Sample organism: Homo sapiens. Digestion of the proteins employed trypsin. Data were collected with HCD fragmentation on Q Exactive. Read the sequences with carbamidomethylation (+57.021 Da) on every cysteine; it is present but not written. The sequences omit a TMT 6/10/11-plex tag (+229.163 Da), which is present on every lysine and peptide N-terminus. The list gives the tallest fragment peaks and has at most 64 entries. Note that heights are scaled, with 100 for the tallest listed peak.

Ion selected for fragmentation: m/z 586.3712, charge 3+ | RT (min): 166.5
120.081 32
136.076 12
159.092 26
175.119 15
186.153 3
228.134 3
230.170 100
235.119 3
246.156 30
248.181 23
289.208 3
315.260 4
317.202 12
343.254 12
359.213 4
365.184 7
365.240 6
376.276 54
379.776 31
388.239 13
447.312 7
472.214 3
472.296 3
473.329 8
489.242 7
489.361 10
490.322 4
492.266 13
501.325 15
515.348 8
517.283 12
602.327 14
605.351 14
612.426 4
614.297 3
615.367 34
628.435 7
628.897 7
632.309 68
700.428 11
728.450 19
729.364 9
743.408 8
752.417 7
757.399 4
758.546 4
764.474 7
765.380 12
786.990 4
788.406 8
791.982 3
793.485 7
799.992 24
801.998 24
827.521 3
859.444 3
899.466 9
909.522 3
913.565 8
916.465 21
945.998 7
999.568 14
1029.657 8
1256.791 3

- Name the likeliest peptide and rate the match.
  SALNIVGDLLRK, 99%

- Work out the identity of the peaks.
  230.170 -> whole tag, 289.208 -> a1, 317.202 -> b1, 376.276 -> y1, 379.776 -> y4^2, 388.239 -> b2, 473.329 -> a3, 501.325 -> b3, 515.348 -> y2-NH3, 615.367 -> b4, 628.435 -> y3-NH3, 628.897 -> y9^2, 728.450 -> b5, 758.546 -> y4, 827.521 -> b6, 913.565 -> y6-NH3, 999.568 -> b8, 1029.657 -> y7, 1256.791 -> y9

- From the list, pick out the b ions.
  b1, b2, b3, b4, b5, b6 and b8.

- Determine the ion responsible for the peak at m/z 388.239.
  m/z 388.239, ion b2, the first 2 residues (SA), charge 1+.

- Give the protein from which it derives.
  Nuclear distribution protein nudE homolog 1 (NDE1, Q9NXR1), residues 252 to 263; number of other genes with the same peptide: 1.

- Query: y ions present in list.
  y1, y4, y7 and y9.